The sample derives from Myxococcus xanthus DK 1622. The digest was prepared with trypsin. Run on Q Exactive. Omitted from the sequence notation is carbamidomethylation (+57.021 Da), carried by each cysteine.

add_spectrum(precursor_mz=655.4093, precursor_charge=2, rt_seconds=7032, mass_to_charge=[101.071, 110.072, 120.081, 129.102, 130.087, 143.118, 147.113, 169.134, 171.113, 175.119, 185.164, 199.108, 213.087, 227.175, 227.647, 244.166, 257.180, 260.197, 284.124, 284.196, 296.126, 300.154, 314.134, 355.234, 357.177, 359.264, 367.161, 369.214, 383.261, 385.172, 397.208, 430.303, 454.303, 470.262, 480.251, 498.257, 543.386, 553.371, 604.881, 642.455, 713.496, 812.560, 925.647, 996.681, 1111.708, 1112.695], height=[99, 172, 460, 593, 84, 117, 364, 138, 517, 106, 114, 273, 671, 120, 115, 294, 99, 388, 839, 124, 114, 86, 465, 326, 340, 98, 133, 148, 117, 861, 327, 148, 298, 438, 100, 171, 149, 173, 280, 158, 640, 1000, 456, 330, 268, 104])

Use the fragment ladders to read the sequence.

Precursor at m/z 655.4093 and 2+, hence neutral mass 1308.804 Da.

Starting from water plus a proton (19.018), the y series reads from the C-terminus:
y1 147.113: +128.095 = K
y2 260.197: +113.084 = L/I
y3 359.264: +99.067 = V
y4 430.303: +71.039 = A
y5 543.386: +113.083 = L/I
y6 642.455: +99.069 = V
y7 713.496: +71.041 = A
y8 812.560: +99.064 = V
y9 925.647: +113.087 = L/I
y10 996.681: +71.034 = A
y11 1111.708: +115.027 = D
MH+ - last y ion: 198.10 = a gap that fits P + T (order open)

Here is the b series, read from the N-terminus and starting from a proton (1.007):
b2 199.108: +198.101 = a gap that fits P + T (order open)
b3 314.134: +115.026 = D
b4 385.172: +71.038 = A
b5 498.257: +113.085 = L/I

From these steps alone: <198.101>DALVAVLAVLK. L = Leu or Ile.

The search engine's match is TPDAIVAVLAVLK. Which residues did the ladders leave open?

TP weighs 198.100, for the gap of 198.101.
Total: 1308.802 Da calculated, 1308.804 Da from the precursor.

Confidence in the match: 0.99
Fragment matches:
y(8)	812.560
b(4)	385.172
int. PDA	284.124
int. PD	213.087
y(7)	713.496
y(1)-H2O	129.102
a(2)	171.113
b(3)	314.134
y(9)	925.647
a(5)	470.262
y(2)	260.197
y(1)	147.113
a(4)	357.177
y(10)	996.681
int. PDAI	397.208
int. AIVA	355.234
y(12) 2+	604.881
b(2)	199.108
y(11)	1111.708
b(5)	498.257
y(6)	642.455
y(5)	543.386
y(4)	430.303
b(4)-H2O	367.161
int. AIV	284.196
b(3)-H2O	296.126
y(3)	359.264
int. DAI	300.154
y(1)-NH3	130.087